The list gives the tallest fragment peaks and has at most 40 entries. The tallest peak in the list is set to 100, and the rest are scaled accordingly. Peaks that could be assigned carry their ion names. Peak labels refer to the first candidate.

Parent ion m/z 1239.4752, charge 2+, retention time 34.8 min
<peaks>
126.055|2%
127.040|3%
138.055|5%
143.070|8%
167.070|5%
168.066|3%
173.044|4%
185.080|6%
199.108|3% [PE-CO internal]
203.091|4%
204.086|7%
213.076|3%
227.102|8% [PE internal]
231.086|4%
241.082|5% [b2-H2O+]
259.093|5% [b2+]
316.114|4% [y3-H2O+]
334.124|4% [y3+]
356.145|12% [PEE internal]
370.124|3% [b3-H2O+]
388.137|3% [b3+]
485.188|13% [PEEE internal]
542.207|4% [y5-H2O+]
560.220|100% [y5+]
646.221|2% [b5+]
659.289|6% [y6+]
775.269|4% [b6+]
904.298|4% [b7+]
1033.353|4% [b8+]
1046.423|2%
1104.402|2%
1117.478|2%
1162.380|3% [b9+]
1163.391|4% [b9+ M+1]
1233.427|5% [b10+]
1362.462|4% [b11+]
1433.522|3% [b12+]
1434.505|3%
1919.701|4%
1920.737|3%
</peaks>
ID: EEEEEEEEEAEAGEEAVPEEEG
Chance of being right: 99%
Alternative assignments: none
Modified residues: none; Chemical formula: C98H144N22O53; Theoretical neutral mass: 2476.9249 Da; Bonds covered: 13 of 21; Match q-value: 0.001; Protein match: Chromogranin-A (CHGA, P10645); Organism: Homo sapiens; Neutral mass: 2476.936 Da; Stretches of unproven order: G13-A16, P18-E19, E20-G22

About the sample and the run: Taxonomy: Homo sapiens. The sample: genotype: CPE knockout. Prep note: protease digestion skipped. Source instrument: Orbitrap Exploris 480.